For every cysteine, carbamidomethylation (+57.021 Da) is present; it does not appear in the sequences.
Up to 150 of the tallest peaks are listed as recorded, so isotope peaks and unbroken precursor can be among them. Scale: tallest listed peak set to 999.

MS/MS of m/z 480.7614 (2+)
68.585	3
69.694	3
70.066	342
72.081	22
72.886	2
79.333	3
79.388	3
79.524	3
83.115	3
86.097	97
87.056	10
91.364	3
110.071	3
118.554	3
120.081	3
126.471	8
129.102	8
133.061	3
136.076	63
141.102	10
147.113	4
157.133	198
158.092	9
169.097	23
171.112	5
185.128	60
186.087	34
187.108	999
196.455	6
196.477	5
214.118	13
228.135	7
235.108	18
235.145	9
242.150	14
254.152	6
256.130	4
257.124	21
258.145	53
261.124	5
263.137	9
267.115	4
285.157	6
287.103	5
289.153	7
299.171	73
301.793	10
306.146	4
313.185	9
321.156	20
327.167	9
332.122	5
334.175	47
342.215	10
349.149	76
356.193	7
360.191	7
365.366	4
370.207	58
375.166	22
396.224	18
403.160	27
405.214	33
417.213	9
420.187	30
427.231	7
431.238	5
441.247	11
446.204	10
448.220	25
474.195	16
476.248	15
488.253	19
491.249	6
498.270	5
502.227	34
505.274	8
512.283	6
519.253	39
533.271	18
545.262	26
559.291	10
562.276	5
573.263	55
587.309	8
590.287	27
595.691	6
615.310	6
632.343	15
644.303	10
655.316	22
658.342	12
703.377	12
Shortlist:
1. AINAYVAAPA	secure
Mass error: +0.6 ppm
Matched intensity: 78%
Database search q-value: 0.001
Protein match: Nascent polypeptide-associated complex subunit alpha-like UBA domain-containing protein (SMACR_04835, A0A8S8ZVA1)
Protein's organism: Sordaria macrospora
Cleavage: one end was not made by the enzyme
Order not shown by the fragments: A1-I2, P9-A10
Matched peaks: 187.108 y2, 258.145 y3, 185.128 b2, 299.171 b3, 370.207 b4, 533.271 b5, 632.343 b6, 703.377 b7, 169.097 y2-H2O, 615.310 b6-NH3, 157.133 a2, 342.215 a4, 505.274 a5, 158.092 internal NA-CO, 171.112 internal VA, 186.087 internal NA, 228.135 internal IN, 235.108 internal AY, 235.145 internal YV-CO, 242.150 internal VAA, 263.137 internal YV, 334.175 internal AYV, 349.149 internal NAY, 405.214 internal AYVA, 448.220 internal NAYV, 70.066 immonium P, 72.081 immonium V, 86.097 immonium L/I, 87.056 immonium N, 136.076 immonium Y

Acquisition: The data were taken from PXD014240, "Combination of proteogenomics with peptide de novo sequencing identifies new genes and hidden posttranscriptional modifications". The sample material stems from Sordaria macrospora. Conditions of this sample: strain: R19027 (wild type); genotype: wild type; genome: PRJNA391581; material: mycelium; time: 7 days; medium: BMM liquid medium; method: trypsin digestion, pH 8. The peptides result from digestion with trypsin.